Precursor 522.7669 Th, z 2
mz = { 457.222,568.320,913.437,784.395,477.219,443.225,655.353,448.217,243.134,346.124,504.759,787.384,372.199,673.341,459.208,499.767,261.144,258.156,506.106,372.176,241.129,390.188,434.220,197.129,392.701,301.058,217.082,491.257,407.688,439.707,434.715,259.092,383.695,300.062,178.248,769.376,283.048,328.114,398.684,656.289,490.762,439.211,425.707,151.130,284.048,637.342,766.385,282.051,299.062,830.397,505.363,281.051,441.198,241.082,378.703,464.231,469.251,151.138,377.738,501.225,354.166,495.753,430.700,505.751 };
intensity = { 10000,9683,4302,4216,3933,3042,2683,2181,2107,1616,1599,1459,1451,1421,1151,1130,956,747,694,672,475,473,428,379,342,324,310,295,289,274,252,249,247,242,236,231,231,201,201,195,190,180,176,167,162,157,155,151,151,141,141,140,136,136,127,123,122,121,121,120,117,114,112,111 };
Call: TRNPVSEEL (confidence 90%)
Mass error: -5.3 ppm
Explained intensity: 81%
Bond coverage: 7 of 8
Species: Homo sapiens
Measured neutral mass: 1043.519 Da
Labelled peaks:
197.129  int. PV
217.082  int. SE
241.082  int. EE-H2O
241.129  b2-NH3
243.134  y2-H2O
258.156  b2
259.092  int. EE
261.144  y2
328.114  int. SEE-H2O
346.124  int. SEE
372.176  y3-H2O
372.199  b3
383.695  b7-H2O++
390.188  y3
392.701  b7++
448.217  b8-H2O++
457.222  b8++
459.208  y4-H2O
469.251  b4
477.219  y4
568.320  b5
637.342  b6-H2O
655.353  b6
673.341  y6
766.385  b7-H2O
769.376  y7-H2O
784.395  b7
787.384  y7
913.437  b8

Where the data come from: In terms of species, the sample is from Homo sapiens. Recorded for this sample: material: CD34-enriched hematopoietic progenitor cells from mobilized blood; clinical group: benign (no hematological malignancy); extract: HLA class I peptides (W6/32 immunoaffinity); method: nano-LC-MS/MS, Orbitrap Fusion Lumos, CID, positive. Digestion enzyme: none used. Fragmentation technique: CID.